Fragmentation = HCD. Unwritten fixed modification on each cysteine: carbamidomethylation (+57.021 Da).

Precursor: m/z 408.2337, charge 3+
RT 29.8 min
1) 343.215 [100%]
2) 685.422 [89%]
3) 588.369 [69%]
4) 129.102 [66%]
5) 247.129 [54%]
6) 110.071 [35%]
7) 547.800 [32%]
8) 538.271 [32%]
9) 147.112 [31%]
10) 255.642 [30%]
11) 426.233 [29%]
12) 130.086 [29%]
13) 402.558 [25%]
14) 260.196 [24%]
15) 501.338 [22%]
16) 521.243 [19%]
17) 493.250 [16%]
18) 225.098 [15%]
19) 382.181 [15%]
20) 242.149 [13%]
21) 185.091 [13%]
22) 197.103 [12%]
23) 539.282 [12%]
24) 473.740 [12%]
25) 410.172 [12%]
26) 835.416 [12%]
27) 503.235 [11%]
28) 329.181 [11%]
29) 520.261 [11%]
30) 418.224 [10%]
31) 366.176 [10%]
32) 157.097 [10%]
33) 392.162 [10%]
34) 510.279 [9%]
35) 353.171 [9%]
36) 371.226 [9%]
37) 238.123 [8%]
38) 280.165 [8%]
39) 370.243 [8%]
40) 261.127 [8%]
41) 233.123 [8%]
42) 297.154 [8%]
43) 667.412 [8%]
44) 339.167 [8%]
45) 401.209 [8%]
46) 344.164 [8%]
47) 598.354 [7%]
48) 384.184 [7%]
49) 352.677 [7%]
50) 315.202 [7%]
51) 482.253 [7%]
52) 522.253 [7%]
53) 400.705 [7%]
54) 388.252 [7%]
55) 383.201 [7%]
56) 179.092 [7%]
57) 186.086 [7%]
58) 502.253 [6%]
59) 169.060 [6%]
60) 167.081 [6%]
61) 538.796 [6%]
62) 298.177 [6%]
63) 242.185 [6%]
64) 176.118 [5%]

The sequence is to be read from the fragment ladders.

Since the precursor at m/z 408.2337 has charge 3+, its neutral mass is 1221.679 Da.

y series, read from the C-terminus, beginning at water plus a proton (19.018):
y1 147.112: +128.094 = K
y2 260.196: +113.084 = L/I
y3 388.252: +128.056 = Q
y4 501.338: +113.086 = L/I
y5 588.369: +87.031 = S
y6 685.422: +97.053 = P
From the last y ion up to MH+: 537.26 = residues not identified by this step

b series from the N-terminal end, starting value H+ (1.007):
b ion 401.209: +400.202 = residues not identified by this step
b ion 538.271: +137.062 = H

What the steps support is (400.202 Da)HPSLQLK; they leave the rest open. Each L may be isoleucine.

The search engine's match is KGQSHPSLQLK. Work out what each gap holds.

400.202: KGQS, 400.207 by calculation
The whole peptide comes to 1221.683 Da, against 1221.679 measured.

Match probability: 0.99
Peak identities:
147.112 y1
260.196 y2
388.252 y3
501.338 y4
588.369 y5
685.422 y6
343.215 y6^2
547.800 y10^2
401.209 b4
538.271 b5
418.224 b8^2
482.253 b9^2
538.796 b10^2
129.102 y1-H2O
130.086 y1-NH3
242.185 y2-H2O
370.243 y3-H2O
371.226 y3-NH3
667.412 y6-H2O
510.279 y9-H2O^2
539.282 y10-NH3^2
297.154 b3-NH3
383.201 b4-H2O
384.184 b4-NH3
520.261 b5-H2O
521.243 b5-NH3
261.127 b5-NH3^2
352.677 b7-H2O^2
353.171 b7-NH3^2
473.740 b9-NH3^2
402.558 precursor-NH3^3
157.097 internal PS-CO
167.081 internal PS-H2O
185.091 internal PS
186.086 internal GQ
197.103 internal SH-CO
225.098 internal SH
242.149 internal LQ
280.165 internal PSL-H2O
298.177 internal PSL
329.181 internal SLQ
426.233 internal PSLQ
110.071 Imm-H